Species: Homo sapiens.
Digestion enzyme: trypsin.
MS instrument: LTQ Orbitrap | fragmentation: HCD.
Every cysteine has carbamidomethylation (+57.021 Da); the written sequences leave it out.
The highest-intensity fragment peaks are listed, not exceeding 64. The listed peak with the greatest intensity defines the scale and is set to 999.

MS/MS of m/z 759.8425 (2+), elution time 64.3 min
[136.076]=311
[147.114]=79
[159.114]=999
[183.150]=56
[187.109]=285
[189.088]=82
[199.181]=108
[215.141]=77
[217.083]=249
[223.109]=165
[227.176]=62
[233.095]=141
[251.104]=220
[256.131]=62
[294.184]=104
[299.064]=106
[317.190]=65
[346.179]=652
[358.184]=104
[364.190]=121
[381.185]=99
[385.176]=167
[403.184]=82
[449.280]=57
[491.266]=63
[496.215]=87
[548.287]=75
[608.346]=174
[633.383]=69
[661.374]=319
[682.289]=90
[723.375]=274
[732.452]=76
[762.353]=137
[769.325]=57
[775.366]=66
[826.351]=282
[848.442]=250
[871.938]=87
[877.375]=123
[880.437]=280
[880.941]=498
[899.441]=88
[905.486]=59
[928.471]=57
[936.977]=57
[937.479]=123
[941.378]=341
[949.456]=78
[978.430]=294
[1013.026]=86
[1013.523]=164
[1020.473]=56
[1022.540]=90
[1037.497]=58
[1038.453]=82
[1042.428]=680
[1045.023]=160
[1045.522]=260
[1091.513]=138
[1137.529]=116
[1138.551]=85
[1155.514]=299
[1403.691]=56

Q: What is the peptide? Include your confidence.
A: {"YSLLTDGSWDM(+15.99)SK": 0.99}

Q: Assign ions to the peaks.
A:
147.114: y1
381.185: y3
496.215: y4
682.289: y5
769.325: y6
826.351: y7
941.378: y8
1042.428: y9
1155.514: y10
251.104: b2
364.190: b3
762.353: y7-CH4SO
877.375: y8-CH4SO
978.430: y9-CH4SO
1091.513: y10-CH4SO
233.095: b2-H2O
346.179: b3-H2O
223.109: a2
136.076: imm. Y